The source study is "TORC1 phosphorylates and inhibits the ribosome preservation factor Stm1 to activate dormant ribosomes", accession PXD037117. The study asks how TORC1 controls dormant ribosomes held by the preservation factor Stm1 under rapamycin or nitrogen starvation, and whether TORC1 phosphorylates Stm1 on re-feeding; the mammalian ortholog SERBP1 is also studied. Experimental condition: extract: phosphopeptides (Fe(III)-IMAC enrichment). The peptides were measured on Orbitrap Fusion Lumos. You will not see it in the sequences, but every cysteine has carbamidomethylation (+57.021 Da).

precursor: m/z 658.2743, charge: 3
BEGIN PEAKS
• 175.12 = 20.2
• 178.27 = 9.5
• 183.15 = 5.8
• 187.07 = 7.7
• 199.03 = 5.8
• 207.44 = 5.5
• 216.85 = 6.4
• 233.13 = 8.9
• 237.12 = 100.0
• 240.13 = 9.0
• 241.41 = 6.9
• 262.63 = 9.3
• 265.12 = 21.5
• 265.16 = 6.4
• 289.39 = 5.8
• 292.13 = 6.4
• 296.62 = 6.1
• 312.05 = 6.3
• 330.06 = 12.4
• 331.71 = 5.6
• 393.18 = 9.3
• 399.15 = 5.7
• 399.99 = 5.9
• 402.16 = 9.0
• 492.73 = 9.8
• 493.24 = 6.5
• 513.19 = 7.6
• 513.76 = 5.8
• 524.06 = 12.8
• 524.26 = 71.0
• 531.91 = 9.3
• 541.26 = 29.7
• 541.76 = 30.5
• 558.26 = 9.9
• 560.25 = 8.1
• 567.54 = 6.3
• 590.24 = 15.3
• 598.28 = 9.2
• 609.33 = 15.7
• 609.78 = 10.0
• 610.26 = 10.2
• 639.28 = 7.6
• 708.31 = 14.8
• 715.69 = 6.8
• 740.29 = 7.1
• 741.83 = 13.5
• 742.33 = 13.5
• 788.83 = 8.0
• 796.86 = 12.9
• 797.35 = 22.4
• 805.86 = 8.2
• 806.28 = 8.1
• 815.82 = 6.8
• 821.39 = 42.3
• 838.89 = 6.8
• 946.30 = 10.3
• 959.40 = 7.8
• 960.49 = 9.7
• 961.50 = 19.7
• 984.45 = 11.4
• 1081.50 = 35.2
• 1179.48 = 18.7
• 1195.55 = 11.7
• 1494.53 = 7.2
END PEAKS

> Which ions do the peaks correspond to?
175.12 = y1 | 524.26 = y4 | 262.63 = y4^2+ | 639.28 = y5 | 806.28 = y6 | 1179.48 = y9 | 590.24 = y9^2+ | 740.29 = y12^2+ | 265.12 = b2 | 393.18 = b3 | 708.31 = y6-H3PO4 | 821.39 = y7-H3PO4 | 984.45 = y8-H3PO4 | 492.73 = y8-H3PO4^2+ | 1081.50 = y9-H3PO4 | 541.26 = y9-H3PO4^2+ | 1195.55 = y10-H3PO4 | 598.28 = y10-H3PO4^2+ | 741.83 = y13-H3PO4^2+ | 805.86 = y14-H3PO4^2+ | 237.12 = a2 | 187.07 = int GE | 292.13 = int YQ | 402.16 = int TGEN | 493.24 = y8-H3PO4^2+ 13C | 541.76 = y9-H3PO4^2+ 13C | 742.33 = y13-H3PO4^2+ 13C

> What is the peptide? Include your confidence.
  TYQTGENPYLS[Phospho]DPHDR [99%]